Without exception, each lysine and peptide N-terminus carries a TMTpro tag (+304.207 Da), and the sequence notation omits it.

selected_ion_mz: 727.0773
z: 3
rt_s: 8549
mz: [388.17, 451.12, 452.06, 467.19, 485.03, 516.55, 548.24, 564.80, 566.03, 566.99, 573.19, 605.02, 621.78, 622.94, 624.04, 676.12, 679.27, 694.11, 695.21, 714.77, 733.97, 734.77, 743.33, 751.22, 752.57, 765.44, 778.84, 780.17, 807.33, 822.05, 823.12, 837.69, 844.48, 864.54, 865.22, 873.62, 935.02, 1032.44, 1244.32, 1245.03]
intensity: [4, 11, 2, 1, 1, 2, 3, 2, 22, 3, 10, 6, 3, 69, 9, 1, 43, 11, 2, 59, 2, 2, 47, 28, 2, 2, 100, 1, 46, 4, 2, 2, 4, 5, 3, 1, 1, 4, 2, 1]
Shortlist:
1. DDQNVGVIVLAGAGDK, probability 0.99
Mods: only the fixed ones; Elemental formula: C82[13C]14H161N21[15N]4O31; Calculated monoisotopic mass: 2178.2141 Da; Precursor mass error: -1.9 ppm; Backbone bonds with an ion: 8 of 15; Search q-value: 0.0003; Precursor neutral mass: 2178.210 Da; Stretches of unproven order: D1-V7, V9-L10
Matched peaks: 451.12: y1, 452.06: y1 M+1, 516.55: b7²⁺, 548.24: y2-H2O, 566.03: y2, 566.99: y2 M+1, 573.19: b8²⁺, 605.02: y3-H2O, 622.94: y3 or b9²⁺, 679.27: b10²⁺, 694.11: y4, 695.21: y4 M+1, 714.77: b11²⁺, 743.33: b12²⁺, 751.22: y5, 778.84: b13²⁺, 807.33: b14²⁺, 822.05: y6, 823.12: y6 M+1, 865.22: b15²⁺, 1032.44: b7

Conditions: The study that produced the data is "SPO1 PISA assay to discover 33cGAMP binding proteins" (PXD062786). The biological material was derived from Bacillus phage SPO1. Conditions of this sample: material: phage-infected cell lysate; extract: soluble protein after heat treatment (PISA); multiplexed conditions: buffer control, 3′3′-cGAMP 200 µM, 3′3′-cGG 200 µM; heat gradient 48–58 °C. Protease: trypsin. Spectra were recorded on Orbitrap Eclipse using CID fragmentation. MS2 resolution: low (0.5 m/z tolerance).